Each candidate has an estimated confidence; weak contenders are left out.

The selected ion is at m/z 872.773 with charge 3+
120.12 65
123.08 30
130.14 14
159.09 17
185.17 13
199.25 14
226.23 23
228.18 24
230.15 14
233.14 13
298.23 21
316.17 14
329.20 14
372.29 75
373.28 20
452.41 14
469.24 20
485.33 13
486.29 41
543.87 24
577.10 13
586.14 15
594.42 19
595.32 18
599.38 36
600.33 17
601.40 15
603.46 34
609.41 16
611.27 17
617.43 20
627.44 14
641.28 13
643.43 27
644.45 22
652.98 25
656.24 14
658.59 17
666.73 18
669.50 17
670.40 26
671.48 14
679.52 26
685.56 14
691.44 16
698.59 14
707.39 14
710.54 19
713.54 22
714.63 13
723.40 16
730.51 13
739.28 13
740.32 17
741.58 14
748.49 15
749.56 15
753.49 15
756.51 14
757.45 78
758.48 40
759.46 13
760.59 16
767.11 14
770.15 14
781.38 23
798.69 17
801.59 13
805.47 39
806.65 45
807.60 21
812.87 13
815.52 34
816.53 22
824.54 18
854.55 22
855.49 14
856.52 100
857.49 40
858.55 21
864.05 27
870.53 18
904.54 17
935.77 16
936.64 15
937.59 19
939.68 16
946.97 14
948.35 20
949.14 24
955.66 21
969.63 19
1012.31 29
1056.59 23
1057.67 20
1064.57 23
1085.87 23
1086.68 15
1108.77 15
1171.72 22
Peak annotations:
y3 +PQK: 372.29
y4 +N: 486.29
y5 +I: 599.38
y6 +A: 670.40
y7 +S: 757.45
y8 +V: 856.52
y9 +I: 969.63
y10 +S: 1056.59
y17²⁺: 955.66
y18²⁺ +L: 1012.31
y19²⁺ +F: 1085.87
b6: 707.39
b12²⁺: 723.40
b14²⁺ +DS: 824.54
y1-NH3: 130.14
y4-NH3: 469.24
b3-NH3: 316.17
b14-H2O²⁺: 815.52
y11 or b21²⁺: 1171.72
F immonium: 120.12
y3 13C: 373.28
y5 13C: 600.33
y6 13C: 671.48
y7 13C: 758.48
y8 13C: 857.49
Peptide matches: {"FGQNFLNDQFVIDSIVSAINPQK with a sodium ion in place of a proton (+21.982 Da); the site is not settled": "probable"}
Precursor neutral mass: 2615.297 Da

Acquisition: The digest was prepared with trypsin. Instrument: Orbitrap Fusion; fragmentation: HCD. Fragments were measured at unit resolution, so match them within 0.5 m/z.